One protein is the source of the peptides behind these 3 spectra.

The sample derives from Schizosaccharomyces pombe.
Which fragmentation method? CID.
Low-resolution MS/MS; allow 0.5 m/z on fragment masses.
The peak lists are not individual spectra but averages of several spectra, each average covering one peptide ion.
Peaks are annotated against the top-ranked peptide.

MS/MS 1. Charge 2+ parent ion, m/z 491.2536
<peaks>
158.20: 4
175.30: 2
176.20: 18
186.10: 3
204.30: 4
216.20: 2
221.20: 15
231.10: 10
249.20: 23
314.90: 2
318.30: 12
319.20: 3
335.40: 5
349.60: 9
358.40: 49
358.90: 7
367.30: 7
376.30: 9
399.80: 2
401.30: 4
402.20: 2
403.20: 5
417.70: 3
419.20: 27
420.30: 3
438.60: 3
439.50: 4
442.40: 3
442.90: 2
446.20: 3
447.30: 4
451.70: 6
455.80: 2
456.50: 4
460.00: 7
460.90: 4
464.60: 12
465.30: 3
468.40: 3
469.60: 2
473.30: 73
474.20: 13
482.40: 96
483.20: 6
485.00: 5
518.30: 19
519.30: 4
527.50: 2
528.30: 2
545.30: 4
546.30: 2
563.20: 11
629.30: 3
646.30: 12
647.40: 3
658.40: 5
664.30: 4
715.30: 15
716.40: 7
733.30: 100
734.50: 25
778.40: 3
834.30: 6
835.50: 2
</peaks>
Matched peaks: 204.30 y2 +GK; 318.30 y3 +N; 419.20 y4 +T; 518.30 y5 +V; 646.30 y6 +Q; 733.30 y7 +S; 834.30 y8 +T; 249.20 b2 +FT; 563.20 b5 +SQV; 664.30 b6 +T; 778.40 b7 +N; 186.10 y2-H2O; 629.30 y6-NH3; 715.30 y7-H2O; 358.40 y7-H2O 2+; 231.10 b2-H2O; 446.20 b4-H2O; 447.30 b4-NH3; 545.30 b5-H2O; 221.20 a2; 482.40 parent-H2O 2+; 420.30 y4 M+1; 519.30 y5 M+1
Putative peptide: FTSQVTNGK
Confidence: high, 99%

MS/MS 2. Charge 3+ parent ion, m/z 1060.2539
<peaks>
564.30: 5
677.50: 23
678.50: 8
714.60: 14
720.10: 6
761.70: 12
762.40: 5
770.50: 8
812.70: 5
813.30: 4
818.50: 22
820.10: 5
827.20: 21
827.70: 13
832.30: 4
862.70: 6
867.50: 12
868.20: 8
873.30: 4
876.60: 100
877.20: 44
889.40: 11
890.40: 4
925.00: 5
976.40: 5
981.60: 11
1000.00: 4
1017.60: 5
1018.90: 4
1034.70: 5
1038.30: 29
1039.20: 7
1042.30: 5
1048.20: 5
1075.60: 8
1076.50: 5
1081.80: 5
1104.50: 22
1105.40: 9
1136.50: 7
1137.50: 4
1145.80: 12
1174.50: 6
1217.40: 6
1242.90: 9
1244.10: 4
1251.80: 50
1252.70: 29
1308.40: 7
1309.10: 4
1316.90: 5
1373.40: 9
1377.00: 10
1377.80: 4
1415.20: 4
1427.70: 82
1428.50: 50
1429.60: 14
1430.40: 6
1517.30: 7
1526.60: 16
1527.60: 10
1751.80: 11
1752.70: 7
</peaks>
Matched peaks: 832.30 y8; 889.40 y9 +G; 1017.60 y10 +Q; 1104.50 y11 +S; 1217.40 y12 +L; 1427.70 y14 +PL; 714.60 y14 2+; 1526.60 y15 +V; 1075.60 y22 2+; 1251.80 y26 2+; 1377.00 y28 2+ +HI; 564.30 b5; 677.50 b6 +I; 873.30 b8 +PV; 720.10 b15 2+; 770.50 b16 2+ +T; 827.20 b17 2+ +I; 1751.80 b18 +V; 876.60 b18 2+; 925.00 b19 2+ +P; 981.60 b20 2+ +L; 1081.80 b22 2+ +LS; 1145.80 b23 2+ +Q; 1316.90 b27 2+; 1373.40 b28 2+ +L; 867.50 b18-H2O 2+; 1038.30 b21 2+ or y21-H2O 2+; 678.50 b6 M+1; 890.40 y9 M+1; 1105.40 y11 M+1; 1428.50 y14 M+1; 1527.60 y15 M+1; 1752.70 b18 M+1
Putative peptide: AELLHIPVVGGHSGATIVPLLSQGGVELTGEK
Confidence: high, 99%

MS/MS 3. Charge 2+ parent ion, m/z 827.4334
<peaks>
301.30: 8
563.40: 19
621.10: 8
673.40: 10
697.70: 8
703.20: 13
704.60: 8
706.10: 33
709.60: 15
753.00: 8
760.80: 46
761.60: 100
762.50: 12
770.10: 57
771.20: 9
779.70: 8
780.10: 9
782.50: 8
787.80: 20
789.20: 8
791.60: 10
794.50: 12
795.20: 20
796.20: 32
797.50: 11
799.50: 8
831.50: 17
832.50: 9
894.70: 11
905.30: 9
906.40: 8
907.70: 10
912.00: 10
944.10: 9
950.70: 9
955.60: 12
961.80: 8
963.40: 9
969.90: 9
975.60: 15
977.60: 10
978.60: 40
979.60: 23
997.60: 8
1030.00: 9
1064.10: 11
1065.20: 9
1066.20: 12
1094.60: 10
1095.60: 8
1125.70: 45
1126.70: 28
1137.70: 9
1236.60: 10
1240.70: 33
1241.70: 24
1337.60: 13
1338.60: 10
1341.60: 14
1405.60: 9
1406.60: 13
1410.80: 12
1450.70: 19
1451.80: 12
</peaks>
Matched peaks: 673.40 y6; 831.50 y8 +AS; 978.60 y9 +F; 1125.70 y10 +F; 563.40 y10 2+; 1240.70 y11 +D; 621.10 y11 2+; 1410.80 y13 +GI; 706.10 y13 2+; 770.10 y14 2+ +Q; 1137.70 b10; 1236.60 b11 +V; 1337.60 b12 +T; 1450.70 b13 +L; 963.40 b9-H2O; 832.50 y8 M+1; 979.60 y9 M+1; 1126.70 y10 M+1; 1241.70 y11 M+1; 1338.60 b12 M+1; 1451.80 b13 M+1
Putative peptide: DQGIDFFASRVTLGK
Confidence: high, 99%

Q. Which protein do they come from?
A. Malate dehydrogenase, mitochondrial (MDH1, Q9Y7R8).

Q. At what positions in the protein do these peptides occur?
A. FTSQVTNGK (185-193), AELLHIPVVGGHSGATIVPLLSQGGVELTGEK (194-225), DQGIDFFASRVTLGK (288-302).

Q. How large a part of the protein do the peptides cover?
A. Coverage 16% (56/341 residues).